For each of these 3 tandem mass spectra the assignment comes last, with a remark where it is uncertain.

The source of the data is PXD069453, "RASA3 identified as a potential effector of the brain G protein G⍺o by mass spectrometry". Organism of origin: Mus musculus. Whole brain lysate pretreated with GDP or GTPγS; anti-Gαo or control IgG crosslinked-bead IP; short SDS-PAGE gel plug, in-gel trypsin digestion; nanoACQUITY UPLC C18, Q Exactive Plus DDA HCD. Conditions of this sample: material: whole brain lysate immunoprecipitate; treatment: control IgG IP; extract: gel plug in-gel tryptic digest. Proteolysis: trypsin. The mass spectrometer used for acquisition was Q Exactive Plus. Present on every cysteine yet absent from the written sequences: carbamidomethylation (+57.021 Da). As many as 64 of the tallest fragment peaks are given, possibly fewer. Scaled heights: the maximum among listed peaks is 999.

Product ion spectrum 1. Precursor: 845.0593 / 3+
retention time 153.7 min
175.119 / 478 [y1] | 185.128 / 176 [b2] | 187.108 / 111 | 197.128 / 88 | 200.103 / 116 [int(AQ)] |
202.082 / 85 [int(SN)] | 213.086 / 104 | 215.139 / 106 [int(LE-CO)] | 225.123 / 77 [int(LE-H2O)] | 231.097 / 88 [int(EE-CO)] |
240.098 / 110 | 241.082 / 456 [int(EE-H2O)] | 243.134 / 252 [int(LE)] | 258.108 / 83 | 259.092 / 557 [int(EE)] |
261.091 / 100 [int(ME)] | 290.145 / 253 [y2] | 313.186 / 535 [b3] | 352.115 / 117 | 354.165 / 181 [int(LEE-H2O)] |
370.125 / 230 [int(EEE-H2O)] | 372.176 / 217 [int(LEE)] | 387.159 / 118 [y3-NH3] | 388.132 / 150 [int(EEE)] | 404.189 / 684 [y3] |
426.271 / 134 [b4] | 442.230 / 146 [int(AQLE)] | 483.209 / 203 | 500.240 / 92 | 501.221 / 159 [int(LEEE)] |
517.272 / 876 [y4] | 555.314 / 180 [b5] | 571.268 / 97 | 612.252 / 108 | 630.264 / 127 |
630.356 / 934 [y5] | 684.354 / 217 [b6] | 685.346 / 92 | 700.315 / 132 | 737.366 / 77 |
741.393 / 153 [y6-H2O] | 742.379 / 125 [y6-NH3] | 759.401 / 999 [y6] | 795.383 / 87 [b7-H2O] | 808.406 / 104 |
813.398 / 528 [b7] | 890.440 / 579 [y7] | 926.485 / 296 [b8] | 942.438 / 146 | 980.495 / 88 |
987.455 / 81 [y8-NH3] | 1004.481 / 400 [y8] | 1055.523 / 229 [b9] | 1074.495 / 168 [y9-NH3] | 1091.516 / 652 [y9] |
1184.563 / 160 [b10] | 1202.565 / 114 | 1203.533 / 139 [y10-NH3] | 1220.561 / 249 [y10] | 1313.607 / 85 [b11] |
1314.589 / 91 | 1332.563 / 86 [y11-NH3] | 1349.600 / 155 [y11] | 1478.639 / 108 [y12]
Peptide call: IAQLEEELEEEQ(+0.98)SNMELLNDR
Match probability: 99%
Mods: deamidation on Q12
Formula: C104H169N27O44S
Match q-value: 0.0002
Organism: Mus musculus

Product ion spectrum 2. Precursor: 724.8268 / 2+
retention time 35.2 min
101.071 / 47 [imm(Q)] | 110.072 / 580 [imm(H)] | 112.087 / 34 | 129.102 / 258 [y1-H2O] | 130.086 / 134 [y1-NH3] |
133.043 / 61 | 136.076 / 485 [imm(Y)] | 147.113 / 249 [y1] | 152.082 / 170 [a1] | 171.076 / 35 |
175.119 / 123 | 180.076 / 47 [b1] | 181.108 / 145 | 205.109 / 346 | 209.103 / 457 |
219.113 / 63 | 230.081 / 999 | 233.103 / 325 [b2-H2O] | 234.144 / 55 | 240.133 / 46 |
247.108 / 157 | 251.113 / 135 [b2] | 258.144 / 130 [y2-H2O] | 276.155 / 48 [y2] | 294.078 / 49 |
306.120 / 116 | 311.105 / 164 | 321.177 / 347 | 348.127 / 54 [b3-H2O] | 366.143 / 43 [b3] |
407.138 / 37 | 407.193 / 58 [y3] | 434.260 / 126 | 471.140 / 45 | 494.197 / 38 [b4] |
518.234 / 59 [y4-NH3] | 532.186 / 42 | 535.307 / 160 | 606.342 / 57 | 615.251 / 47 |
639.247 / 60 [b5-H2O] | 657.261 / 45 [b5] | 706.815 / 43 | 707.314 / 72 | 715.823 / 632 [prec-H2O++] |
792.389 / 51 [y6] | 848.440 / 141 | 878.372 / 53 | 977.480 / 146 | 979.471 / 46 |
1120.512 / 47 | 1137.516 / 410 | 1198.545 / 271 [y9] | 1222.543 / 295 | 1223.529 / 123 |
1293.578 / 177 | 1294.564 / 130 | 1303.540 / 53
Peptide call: (+42.01)-HADQYKEQMEK
Match probability: 80%

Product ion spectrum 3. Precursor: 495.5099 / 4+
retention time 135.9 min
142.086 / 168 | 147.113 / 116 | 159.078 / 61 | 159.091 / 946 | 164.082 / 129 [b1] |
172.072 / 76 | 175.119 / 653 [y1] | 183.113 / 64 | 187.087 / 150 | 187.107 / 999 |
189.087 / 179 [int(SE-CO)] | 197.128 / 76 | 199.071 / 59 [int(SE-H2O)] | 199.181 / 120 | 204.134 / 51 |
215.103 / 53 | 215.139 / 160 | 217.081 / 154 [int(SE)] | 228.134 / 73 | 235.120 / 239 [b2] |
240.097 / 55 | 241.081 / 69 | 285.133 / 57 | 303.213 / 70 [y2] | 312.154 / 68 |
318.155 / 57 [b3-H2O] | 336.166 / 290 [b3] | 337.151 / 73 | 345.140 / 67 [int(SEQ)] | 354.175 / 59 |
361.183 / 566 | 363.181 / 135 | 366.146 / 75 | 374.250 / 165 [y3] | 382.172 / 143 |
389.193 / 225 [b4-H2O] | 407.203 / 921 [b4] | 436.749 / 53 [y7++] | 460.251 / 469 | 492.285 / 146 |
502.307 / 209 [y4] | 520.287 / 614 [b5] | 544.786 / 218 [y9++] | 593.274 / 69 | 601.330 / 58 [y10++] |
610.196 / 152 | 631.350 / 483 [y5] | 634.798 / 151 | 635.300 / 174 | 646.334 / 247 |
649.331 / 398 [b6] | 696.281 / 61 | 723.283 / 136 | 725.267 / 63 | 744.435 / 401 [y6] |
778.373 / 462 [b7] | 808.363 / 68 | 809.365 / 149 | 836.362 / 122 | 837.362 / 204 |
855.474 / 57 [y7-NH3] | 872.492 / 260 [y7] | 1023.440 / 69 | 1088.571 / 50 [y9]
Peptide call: (+26.02)-HATALEELSEQLEQAKR
Match probability: 90%
Mods: an acetaldehyde adduct on the N-terminus
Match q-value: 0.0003
Organism: Mus musculus